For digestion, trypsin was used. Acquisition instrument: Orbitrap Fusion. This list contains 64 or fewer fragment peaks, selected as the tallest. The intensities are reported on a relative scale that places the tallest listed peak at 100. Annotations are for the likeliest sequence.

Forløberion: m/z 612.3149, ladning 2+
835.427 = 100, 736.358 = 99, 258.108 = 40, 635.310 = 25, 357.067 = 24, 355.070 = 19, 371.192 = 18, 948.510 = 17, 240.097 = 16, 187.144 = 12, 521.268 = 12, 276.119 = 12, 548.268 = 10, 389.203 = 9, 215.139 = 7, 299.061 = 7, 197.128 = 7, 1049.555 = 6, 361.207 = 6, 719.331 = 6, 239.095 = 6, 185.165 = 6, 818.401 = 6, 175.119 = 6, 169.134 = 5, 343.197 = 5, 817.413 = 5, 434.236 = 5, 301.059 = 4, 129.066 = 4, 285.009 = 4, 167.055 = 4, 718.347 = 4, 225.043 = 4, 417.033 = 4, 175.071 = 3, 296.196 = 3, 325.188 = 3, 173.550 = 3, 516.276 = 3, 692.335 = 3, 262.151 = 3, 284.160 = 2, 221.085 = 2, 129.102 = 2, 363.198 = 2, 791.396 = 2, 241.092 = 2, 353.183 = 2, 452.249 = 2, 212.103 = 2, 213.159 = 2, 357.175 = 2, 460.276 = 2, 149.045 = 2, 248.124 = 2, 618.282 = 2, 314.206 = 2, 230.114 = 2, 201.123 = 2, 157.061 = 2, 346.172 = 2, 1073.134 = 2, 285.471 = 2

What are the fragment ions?
| m/z | ion |
|---|---|
| 175.12 | y1 |
| 262.15 | y2 |
| 363.20 | y3 |
| 434.24 | y4 |
| 521.27 | y5 |
| 635.31 | y6 |
| 736.36 | y7 |
| 835.43 | y8 |
| 948.51 | y9 |
| 1049.56 | y10 |
| 175.07 | b2 |
| 276.12 | b3 |
| 389.20 | b4 |
| 346.17 | y3-NH3 |
| 618.28 | y6-NH3 |
| 718.35 | y7-H2O |
| 719.33 | y7-NH3 |
| 817.41 | y8-H2O |
| 818.40 | y8-NH3 |
| 516.28 | y10-H2O(2+) |
| 157.06 | b2-H2O |
| 258.11 | b3-H2O |
| 371.19 | b4-H2O |
| 248.12 | a3 |
| 361.21 | a4 |
| 185.17 | internal IV-CO |
| 187.14 | internal TI-CO |
| 197.13 | internal TI-H2O |
| 201.12 | internal VT |
| 213.16 | internal IV |
| 215.14 | internal TI |
| 296.20 | internal TIV-H2O |
| 314.21 | internal TIV |

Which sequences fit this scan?
SSTIVTNSATSR
Match probability: 0.99
Other possibilities: none found

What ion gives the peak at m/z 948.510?
The ion y9 accounts for m/z 948.510: the last 9 residues (IVTNSATSR), charge 1+.